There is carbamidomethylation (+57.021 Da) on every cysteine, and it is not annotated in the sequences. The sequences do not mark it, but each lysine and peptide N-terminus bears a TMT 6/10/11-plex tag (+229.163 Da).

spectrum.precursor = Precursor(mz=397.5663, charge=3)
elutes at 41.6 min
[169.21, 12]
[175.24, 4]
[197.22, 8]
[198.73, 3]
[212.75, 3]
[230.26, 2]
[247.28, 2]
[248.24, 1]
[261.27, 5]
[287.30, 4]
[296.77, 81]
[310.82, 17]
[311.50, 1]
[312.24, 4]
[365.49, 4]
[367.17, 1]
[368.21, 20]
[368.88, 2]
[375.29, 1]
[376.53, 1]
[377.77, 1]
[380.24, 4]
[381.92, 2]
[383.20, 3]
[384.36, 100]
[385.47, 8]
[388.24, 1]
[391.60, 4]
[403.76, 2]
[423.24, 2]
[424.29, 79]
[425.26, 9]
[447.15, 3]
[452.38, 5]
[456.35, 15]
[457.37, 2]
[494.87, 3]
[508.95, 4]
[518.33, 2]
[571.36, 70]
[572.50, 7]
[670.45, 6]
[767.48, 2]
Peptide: GHPVDAPIR
Probability correct: 0.99
Close rivals: none
Modifications: only the fixed ones
Elemental formula: C50[13C]4H88N15[15N]O14
Calculated monoisotopic mass: 1189.6770 Da
Error: +0.0 ppm
Share of listed intensity explained: 69%
Backbone bonds with an ion: 8 of 8
Protein match: Uncharacterized protein (PAPYR_3244, A0ABQ8UN42)
Location: 249-257
Species: Paratrimastix pyriformis
Measured neutral mass: 1189.677 Da
Fragment assignments: 384.36 y(7)++ | 424.29 b(2)+ | 571.36 y(5)+ | 368.21 b(5)++ | 310.82 b(4)++ | 456.35 y(4)+ | 425.26 b(2)+ isotope | 572.50 y(5)+ isotope | 670.45 y(6)+ | 261.27 b(3)++ | 452.38 b(7)++ | 287.30 b(1)+ | 508.95 b(8)++ | 175.24 y(1)+ | 212.75 b(2)++ | 767.48 y(7)+ | 403.76 b(6)++ | 457.37 y(4)+ isotope

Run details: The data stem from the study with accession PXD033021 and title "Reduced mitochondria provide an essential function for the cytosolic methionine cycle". Source organism: Paratrimastix pyriformis. The study maps the subcellular proteome of the free-living anaerobic flagellate Paratrimastix pyriformis, which has reduced mitochondria, using LOPIT. Differential centrifugation fractions were TMT-labelled, pooled into one multiplex and split into high-pH reversed-phase fractions, to assign proteins to organelles including those of one-carbon folate metabolism. The protease here was trypsin. Recorded with CID fragmentation (instrument: Orbitrap Fusion). Expect fragment mass errors of up to 0.5 m/z.